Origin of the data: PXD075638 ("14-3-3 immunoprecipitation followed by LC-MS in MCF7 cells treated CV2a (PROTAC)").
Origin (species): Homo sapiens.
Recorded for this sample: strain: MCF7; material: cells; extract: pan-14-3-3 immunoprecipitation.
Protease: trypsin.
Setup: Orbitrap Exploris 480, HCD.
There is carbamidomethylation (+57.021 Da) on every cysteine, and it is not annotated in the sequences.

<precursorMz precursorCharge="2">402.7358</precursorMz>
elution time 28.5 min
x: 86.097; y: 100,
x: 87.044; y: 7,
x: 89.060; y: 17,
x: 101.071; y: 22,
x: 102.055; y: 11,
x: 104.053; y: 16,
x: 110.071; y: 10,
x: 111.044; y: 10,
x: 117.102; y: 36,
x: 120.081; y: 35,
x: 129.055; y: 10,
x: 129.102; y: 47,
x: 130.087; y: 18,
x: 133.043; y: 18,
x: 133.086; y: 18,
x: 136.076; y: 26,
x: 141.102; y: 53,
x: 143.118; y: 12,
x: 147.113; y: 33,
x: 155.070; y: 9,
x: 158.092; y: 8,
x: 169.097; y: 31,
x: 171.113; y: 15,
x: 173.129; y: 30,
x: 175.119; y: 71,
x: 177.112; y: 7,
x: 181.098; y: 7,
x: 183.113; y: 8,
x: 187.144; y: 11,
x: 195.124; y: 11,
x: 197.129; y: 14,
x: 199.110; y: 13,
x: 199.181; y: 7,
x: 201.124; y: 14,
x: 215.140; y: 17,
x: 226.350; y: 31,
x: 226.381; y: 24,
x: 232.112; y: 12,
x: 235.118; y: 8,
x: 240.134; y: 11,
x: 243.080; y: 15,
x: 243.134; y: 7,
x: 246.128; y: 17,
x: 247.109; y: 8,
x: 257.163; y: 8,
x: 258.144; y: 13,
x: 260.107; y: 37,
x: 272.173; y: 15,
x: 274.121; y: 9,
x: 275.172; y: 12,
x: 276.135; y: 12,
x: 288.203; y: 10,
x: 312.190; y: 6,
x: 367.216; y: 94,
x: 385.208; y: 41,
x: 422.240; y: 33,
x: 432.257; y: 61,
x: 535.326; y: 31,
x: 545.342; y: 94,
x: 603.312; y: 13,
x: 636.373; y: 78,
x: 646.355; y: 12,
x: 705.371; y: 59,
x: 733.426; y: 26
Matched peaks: 86.097 (imm. L/I), 101.071 (imm. Q), 120.081 (imm. F), 129.102 (y1-H2O), 130.087 (y1-NH3), 141.102 (a2), 147.113 (y1), 169.097 (b2), 257.163 (y2-H2O), 258.144 (y2-NH3), 275.172 (y2), 312.190 (internal PTL), 367.216 (y6(2+)), 422.240 (y3), 535.326 (y4), 636.373 (y5), 733.426 (y6)
Leading candidate: APTLFQK - 99%
Modified residues: none; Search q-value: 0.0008; Measured neutral mass: 803.457 Da